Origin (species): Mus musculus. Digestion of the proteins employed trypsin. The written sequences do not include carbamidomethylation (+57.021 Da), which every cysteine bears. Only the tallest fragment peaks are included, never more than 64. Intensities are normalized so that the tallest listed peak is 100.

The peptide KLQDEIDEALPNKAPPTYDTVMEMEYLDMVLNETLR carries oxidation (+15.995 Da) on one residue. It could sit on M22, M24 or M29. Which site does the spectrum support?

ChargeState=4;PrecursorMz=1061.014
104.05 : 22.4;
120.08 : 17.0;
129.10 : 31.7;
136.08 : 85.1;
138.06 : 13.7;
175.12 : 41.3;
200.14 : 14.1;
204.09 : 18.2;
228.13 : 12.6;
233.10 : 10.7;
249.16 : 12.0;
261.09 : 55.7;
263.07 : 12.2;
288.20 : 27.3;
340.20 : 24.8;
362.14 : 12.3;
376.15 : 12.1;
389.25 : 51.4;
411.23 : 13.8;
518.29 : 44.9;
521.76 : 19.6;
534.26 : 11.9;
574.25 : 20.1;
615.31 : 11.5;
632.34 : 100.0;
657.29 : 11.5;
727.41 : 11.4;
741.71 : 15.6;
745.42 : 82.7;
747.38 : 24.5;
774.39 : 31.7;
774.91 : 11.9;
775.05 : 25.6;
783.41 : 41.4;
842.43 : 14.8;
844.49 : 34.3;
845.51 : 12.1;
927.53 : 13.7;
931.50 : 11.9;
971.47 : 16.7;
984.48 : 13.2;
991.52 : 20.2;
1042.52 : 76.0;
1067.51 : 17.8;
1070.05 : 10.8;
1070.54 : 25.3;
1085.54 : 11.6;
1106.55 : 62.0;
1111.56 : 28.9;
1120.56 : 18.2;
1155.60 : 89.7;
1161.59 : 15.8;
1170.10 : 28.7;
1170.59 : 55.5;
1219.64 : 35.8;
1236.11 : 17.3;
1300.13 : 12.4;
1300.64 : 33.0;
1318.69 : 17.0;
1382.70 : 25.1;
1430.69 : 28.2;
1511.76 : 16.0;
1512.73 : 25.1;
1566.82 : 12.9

The modification is placed on M29, which gives KLQDEIDEALPNKAPPTYDTVMEMEYLDM[+15.9949]VLNETLR. Take y9 at 1106.55, y10 at 1219.64 and y11 at 1382.70: this evidence fits M29 and not M24. The assignment to M29 agrees with y9 at 1106.55, y10 at 1219.64 and y11 at 1382.70, while the assignment to M22 does not.

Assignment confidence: 0.99
Fragment matches: {"104.05": "immonium M", "136.08": "immonium Y", "175.12": "y1", "200.14": "internal KA", "228.13": "internal LN", "233.10": "internal ME-28", "261.09": "internal ME", "263.07": "internal DM[+15.9949]", "288.20": "y2", "340.20": "internal PNK", "362.14": "internal DM[+15.9949]V", "389.25": "y3", "411.23": "internal PNKA", "518.29": "y4", "521.76": "b9^2+", "574.25": "internal PPTYD", "615.31": "y5-17", "632.34": "y5", "727.41": "b6", "745.42": "y6", "747.38": "b20^3+", "774.39": "b14-18^2+", "774.91": "b14-17^2+", "783.41": "b14^2+", "842.43": "b7", "844.49": "y7", "927.53": "y8-64", "971.47": "b8", "991.52": "y8", "1042.52": "b9", "1070.05": "b19^2+", "1106.55": "y9", "1111.56": "b20-18^2+", "1120.56": "b20^2+", "1155.60": "b10", "1161.59": "b21-17^2+", "1170.10": "b21^2+", "1170.59": "b21^2+ iso1", "1219.64": "y10", "1300.13": "b23^2+", "1300.64": "b23^2+ iso1", "1318.69": "y11-64", "1382.70": "y11", "1511.76": "y12"}